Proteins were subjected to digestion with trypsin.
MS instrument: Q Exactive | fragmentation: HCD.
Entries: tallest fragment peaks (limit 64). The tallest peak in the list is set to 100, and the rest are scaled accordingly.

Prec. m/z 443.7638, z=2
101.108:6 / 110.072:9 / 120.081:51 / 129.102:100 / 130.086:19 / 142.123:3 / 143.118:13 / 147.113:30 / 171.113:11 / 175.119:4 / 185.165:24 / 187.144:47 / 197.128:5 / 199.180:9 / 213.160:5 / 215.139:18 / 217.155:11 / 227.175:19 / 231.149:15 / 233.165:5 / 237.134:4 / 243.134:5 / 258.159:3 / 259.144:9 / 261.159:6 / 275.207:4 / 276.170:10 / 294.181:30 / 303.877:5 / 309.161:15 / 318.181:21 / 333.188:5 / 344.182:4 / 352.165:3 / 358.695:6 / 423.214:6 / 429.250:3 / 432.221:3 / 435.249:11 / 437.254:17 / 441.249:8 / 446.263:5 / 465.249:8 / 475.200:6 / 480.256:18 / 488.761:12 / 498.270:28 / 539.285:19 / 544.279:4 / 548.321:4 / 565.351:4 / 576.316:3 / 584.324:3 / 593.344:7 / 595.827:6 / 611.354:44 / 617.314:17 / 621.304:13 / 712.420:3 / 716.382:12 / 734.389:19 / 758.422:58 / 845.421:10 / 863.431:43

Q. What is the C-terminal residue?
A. Lysine, i.e. K.

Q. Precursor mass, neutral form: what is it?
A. Using (m/z − 1.00728) × 2, the mass is 885.513 Da.

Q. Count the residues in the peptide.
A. It has 7 residues.

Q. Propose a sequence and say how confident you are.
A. KFLGFFK [0.99]

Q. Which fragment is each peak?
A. 101.108 (a1); 120.081 (imm F); 129.102 (y1-18); 130.086 (y1-17); 147.113 (y1); 258.159 (b2-18); 259.144 (b2-17); 276.170 (b2); 294.181 (y2); 318.181 (int(FLG)); 352.165 (int(GFF)); 429.250 (b4-17); 435.249 (prec-17^2); 441.249 (y3); 465.249 (int(FLGF)); 498.270 (y4); 565.351 (a5); 576.316 (b5-17); 593.344 (b5); 611.354 (y5); 758.422 (y6)

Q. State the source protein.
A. Protein cordon-bleu (COBL, O75128), residues 247 to 253.

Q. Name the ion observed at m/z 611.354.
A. For m/z 611.354, the assignment is y5: the last 5 residues (LGFFK), charge 1+.